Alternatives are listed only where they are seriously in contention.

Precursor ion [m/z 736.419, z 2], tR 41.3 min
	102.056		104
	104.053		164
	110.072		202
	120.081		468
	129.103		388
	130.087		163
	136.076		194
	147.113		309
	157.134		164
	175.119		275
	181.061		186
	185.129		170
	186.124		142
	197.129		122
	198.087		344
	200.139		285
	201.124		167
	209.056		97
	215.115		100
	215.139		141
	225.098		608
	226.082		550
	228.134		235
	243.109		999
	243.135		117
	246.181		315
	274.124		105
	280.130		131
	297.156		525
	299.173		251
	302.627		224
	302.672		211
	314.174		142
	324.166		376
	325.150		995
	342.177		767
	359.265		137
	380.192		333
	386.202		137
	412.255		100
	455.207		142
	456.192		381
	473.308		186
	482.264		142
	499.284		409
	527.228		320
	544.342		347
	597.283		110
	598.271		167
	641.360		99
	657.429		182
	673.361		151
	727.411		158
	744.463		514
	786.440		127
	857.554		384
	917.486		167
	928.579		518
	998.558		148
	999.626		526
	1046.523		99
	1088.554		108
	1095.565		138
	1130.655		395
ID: QNVMAAISIANIVK
How sure: almost certain
Bonds covered: 12 of 13 | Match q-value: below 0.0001 | Protein: T-complex protein 1 subunit alpha (EmuJ_000826700, A0A068YEM2) | Location: 24-37 | Order not shown by the fragments: Q1-N2
Peak labels: 104.053 -> imm. M; 129.103 -> y1-H2O; 130.087 -> y1-NH3; 147.113 -> y1; 157.134 -> AI-CO internal; 185.129 -> AI internal; 200.139 -> NI-CO internal; 201.124 -> IS internal; 215.115 -> a2; 225.098 -> b2-H2O; 226.082 -> b2-NH3; 228.134 -> NI internal; 243.109 -> b2; 246.181 -> y2; 274.124 -> MAA internal; 299.173 -> IAN internal; 324.166 -> b3-H2O; 325.150 -> b3-NH3; 342.177 -> b3; 359.265 -> y3; 386.202 -> SIAN internal; 412.255 -> IANI internal; 455.207 -> b4-H2O; 456.192 -> b4-NH3; 473.308 -> y4; 527.228 -> b5-NH3; 544.342 -> y5; 597.283 -> b6-H2O; 598.271 -> b6-NH3; 657.429 -> y6; 727.411 -> precursor-H2O^2; 744.463 -> y7; 857.554 -> y8; 928.579 -> y9; 999.626 -> y10; 1095.565 -> b11-H2O; 1130.655 -> y11

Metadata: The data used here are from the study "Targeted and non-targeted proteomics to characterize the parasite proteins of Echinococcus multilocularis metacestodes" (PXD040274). Species of origin: Echinococcus multilocularis. Sample details: material: metacestode vesicle tissue; method: nanoLC C18, Q Exactive, data-dependent label-free. Enzyme: trypsin. Tandem mass spectra were obtained by HCD.